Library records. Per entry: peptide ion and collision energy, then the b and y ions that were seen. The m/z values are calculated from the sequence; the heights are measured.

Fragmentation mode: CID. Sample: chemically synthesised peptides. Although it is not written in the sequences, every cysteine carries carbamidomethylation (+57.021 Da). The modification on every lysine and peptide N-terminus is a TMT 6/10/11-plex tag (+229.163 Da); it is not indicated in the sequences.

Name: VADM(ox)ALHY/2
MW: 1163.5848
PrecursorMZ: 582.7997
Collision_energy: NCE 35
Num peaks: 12
319.140 35 y2
329.239 3 b1
400.276 1 b2
432.224 3 y3
492.263 100 b7 2+
503.261 2 y4
515.303 28 b3
650.297 16 y5
662.338 3 b4
733.375 18 b5
836.361 2 y7
846.459 90 b6

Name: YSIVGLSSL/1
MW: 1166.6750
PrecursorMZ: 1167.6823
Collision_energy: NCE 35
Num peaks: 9
393.234 11 b1
480.266 34 b2
575.340 14 y6
593.350 56 b3
692.418 75 b4
749.440 93 b5
862.524 100 b6
949.556 73 b7
1036.588 24 b8

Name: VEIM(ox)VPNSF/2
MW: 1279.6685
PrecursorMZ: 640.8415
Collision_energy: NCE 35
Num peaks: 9
253.118 1 y2
458.281 2 b2
464.214 69 y4
563.282 4 y5
571.365 4 b3
710.318 2 y6
718.401 5 b4
817.469 100 b5
1028.565 3 b7

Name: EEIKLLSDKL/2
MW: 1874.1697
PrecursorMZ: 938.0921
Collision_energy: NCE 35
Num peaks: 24
359.213 6 b1
488.255 14 b2
489.360 85 y2
536.344 2 b5 2+
592.886 6 b6 2+
601.339 8 b3
604.387 6 y3
636.402 2 b7 2+
637.926 8 y7 2+
691.419 19 y4
693.916 35 b8 2+
694.468 33 y8 2+
758.989 30 y9 2+
804.503 18 y5
872.545 39 b9 2+
917.587 15 y6
958.597 18 b4
1071.681 17 b5
1184.766 20 b6
1271.797 6 b7
1274.845 12 y7
1386.824 100 b8
1387.929 53 y8
1516.971 3 y9

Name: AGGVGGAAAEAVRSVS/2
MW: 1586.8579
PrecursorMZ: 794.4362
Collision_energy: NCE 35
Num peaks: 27
301.207 15 b1
358.229 11 b2
415.250 27 b3
448.251 6 y4
514.319 27 b4
547.320 5 y5
571.340 15 b5
618.357 53 y6
628.362 23 b6
648.865 70 b13 2+
692.381 70 b14 2+
699.399 37 b7
741.915 100 b15 2+
747.400 9 y7
770.436 41 b8
818.437 12 y8
841.473 26 b9
889.474 15 y9
960.511 9 y10
970.516 63 b10
1017.532 17 y11
1041.553 28 b11
1074.554 60 y12
1140.621 18 b12
1173.622 10 y13
1230.644 12 y14
1287.665 36 y15

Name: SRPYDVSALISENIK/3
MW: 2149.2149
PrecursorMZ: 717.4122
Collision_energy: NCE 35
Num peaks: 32
376.276 31 y1
424.727 24 b5 2+
466.784 2 y6 2+
473.303 2 b2
474.261 3 b6 2+
489.360 15 y2
517.777 6 b7 2+
523.326 1 y7 2+
553.296 29 b8 2+
570.356 1 b3
602.361 3 y9 2+
603.403 28 y3
609.838 100 b9 2+
651.895 3 y10 2+
666.380 80 b10 2+
709.409 9 y11 2+
709.896 6 b11 2+
732.445 14 y4
733.419 6 b4
774.417 28 b12 2+
819.477 52 y5
831.438 38 b13 2+
848.446 4 b5
887.980 30 b14 2+
932.561 13 y6
947.515 2 b6
1034.547 1 b7
1045.646 3 y7
1105.584 5 b8
1218.668 10 b9
1302.783 3 y10
1331.752 3 b10

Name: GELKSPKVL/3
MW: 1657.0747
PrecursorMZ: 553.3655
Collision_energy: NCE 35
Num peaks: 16
231.170 3 y2
287.192 7 b1
416.234 36 b2
443.792 29 b4 2+
487.308 53 b5 2+
529.318 12 b3
535.834 3 b6 2+
565.389 17 y6 2+
588.428 3 y3
621.931 74 y7 2+
685.481 100 y4
686.452 65 y8 2+
714.463 74 b7 2+
772.513 22 y5
886.576 3 b4
973.608 5 b5

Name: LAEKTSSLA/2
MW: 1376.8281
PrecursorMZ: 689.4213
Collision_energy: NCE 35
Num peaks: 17
343.254 15 b1
414.291 10 b2
450.800 15 b4 2+
478.251 1 y5
501.323 15 b5 2+
518.298 2 y8 2+
543.334 18 b3
544.839 31 b6 2+
588.355 100 b7 2+
644.897 64 b8 2+
835.509 19 y6
900.592 2 b4
964.551 12 y7
1001.640 2 b5
1035.588 31 y8
1088.672 2 b6
1175.704 1 b7

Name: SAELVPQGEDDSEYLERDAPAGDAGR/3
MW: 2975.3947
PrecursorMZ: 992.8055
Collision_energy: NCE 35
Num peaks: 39
303.178 27 y3
317.202 4 b1
388.239 5 b2
475.226 3 y5
493.244 11 y10 2+
517.282 39 b3
546.263 3 y6
630.366 61 b4
643.316 15 y7
714.353 83 y8
729.434 100 b5
760.360 3 y14 2+
803.876 47 y15 2+
826.487 3 b6
829.380 9 y9
861.390 33 y16 2+
918.903 11 y17 2+
954.546 8 b7
983.425 3 y18 2+
1011.935 5 y19 2+
1074.518 4 b17 2+
1075.965 4 y20 2+
1114.524 1 y11
1132.032 51 b18 2+
1140.610 4 b9
1216.077 3 b20 2+
1230.567 9 y23 2+
1255.637 19 b10
1280.106 1 b22 2+
1295.089 5 y24 2+
1370.664 28 b11
1373.138 7 b24 2+
1390.671 1 y13
1401.649 8 b25 2+
1586.738 5 b13
1606.746 5 y15
1721.773 3 y16
1749.802 1 b14
1991.928 4 b16

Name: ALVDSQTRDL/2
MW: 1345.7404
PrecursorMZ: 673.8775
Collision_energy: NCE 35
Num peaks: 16
301.207 10 b1
414.291 12 b2
504.278 1 y4
513.360 11 b3
550.817 15 b8 2+
608.330 51 b9 2+
628.387 100 b4
632.336 2 y5
715.419 4 b5
719.368 81 y6
834.395 9 y7
843.477 8 b6
933.464 9 y8
944.525 4 b7
1046.548 8 y9
1100.626 1 b8